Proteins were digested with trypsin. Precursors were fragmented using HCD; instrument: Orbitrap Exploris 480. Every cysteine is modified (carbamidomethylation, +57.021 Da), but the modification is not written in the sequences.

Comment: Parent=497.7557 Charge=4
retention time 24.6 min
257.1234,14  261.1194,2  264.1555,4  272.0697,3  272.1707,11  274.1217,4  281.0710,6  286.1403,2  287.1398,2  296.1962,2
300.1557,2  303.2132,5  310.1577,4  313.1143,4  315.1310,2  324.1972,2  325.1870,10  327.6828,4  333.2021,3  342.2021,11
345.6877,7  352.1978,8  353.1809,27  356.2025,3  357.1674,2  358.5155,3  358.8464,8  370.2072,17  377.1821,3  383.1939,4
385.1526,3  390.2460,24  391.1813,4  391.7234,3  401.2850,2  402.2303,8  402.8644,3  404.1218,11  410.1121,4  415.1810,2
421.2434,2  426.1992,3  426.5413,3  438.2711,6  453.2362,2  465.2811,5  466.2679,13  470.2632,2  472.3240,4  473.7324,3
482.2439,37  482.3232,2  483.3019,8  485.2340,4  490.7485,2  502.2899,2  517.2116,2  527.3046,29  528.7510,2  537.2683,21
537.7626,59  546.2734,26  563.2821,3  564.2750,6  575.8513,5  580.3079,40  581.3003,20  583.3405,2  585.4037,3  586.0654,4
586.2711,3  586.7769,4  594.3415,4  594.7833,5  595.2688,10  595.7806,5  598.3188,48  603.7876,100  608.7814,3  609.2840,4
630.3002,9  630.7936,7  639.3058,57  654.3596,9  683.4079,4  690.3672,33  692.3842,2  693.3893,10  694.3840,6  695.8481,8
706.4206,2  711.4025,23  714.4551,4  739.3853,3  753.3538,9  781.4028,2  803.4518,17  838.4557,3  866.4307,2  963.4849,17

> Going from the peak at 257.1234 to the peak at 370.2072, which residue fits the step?
The peaks are 113.0838 apart, matching leucine or isoleucine (L/I) with residue mass 113.0841.

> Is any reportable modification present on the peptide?
No reportable modification.

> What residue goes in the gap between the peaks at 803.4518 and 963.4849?
The two peaks differ by 160.0331; this matches cysteine (C) with carbamidomethylation, residue mass 160.0306.

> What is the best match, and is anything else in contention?
QQLIDLADQCLYHSKR (very strong)

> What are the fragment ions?
* 257.1234 = b2
* 264.1555 = y4^2+
* 274.1217 = int. CL
* 300.1557 = int. DLA
* 303.2132 = y2
* 315.1310 = int. ADQ
* 342.2021 = int. LID
* 345.6877 = y5^2+
* 352.1978 = b3-H2O
* 353.1809 = b3-NH3
* 370.2072 = b3
* 390.2460 = y3
* 402.2303 = y6^2+
* 402.8644 = y9^3+
* 404.1218 = int. DQC
* 415.1810 = int. DLAD
* 426.5413 = y10^3+
* 465.2811 = b4-H2O
* 466.2679 = b4-NH3
* 470.2632 = int. QLID
* 473.7324 = y7-NH3^2+
* 482.2439 = y7^2+
* 527.3046 = y4
* 537.2683 = y8-H2O^2+
* 537.7626 = y8-NH3^2+
* 546.2734 = y8^2+
* 580.3079 = b5-H2O
* 594.7833 = y9-H2O^2+
* 595.2688 = y9-NH3^2+
* 598.3188 = b5
* 603.7876 = y9^2+
* 630.3002 = y10-H2O^2+
* 630.7936 = y10-NH3^2+
* 639.3058 = y10^2+
* 683.4079 = a6
* 690.3672 = y5
* 693.3893 = b6-H2O
* 695.8481 = y11^2+
* 711.4025 = b6
* 753.3538 = y12^2+
* 803.4518 = y6
* 963.4849 = y7